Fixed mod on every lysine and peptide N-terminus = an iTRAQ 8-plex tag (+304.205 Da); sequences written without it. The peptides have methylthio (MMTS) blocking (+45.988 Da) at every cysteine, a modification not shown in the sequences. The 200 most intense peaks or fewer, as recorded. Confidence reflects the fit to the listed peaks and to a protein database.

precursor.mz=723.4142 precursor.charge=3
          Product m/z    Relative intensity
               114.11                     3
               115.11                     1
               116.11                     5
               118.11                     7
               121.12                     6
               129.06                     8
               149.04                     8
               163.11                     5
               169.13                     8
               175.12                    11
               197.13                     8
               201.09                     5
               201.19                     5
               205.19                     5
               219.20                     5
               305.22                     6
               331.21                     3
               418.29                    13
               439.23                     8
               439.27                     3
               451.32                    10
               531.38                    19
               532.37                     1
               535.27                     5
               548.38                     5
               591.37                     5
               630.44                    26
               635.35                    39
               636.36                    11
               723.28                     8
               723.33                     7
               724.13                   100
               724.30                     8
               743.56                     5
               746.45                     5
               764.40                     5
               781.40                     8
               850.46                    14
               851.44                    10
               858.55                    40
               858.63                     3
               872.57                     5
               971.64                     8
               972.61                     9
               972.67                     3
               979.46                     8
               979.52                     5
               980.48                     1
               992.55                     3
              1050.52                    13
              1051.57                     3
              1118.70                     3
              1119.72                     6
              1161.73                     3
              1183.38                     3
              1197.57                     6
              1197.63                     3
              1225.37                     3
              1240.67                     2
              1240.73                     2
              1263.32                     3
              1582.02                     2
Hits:
1) LLVLDLFAESQPVYTR (confidence 99%)
Modified residues: only the fixed ones | Molecular formula: C94[13C]7H162N23[15N]O28 | Calculated mass: 2167.2196 Da | Precursor error: +0.6 ppm | Share of listed intensity explained: 38% | Bonds covered: 8 of 15 | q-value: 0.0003 | Order not fixed by the main ion series: L1-L2, L4-D5, A8-Q11, P12-V13, Y14-T15
Matched peaks: 858.55 is b(5) | 635.35 is y(5) | 630.44 is b(3) | 531.38 is b(2) | 1050.52 is y(9) | 175.12 is y(1) | 971.64 is b(6) | 197.13 is PV internal | 439.23 is y(3) | 118.11 is reporter ion | 1197.57 is y(10) | 121.12 is reporter ion | 116.11 is reporter ion | 201.09 is AE internal | 114.11 is reporter ion | 1118.70 is b(7) | 115.11 is reporter ion

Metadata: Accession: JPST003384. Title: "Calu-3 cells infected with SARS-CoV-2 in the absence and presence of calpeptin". The sample material stems from Homo sapiens. Digested with trypsin. Which instrument? TripleTOF 5600.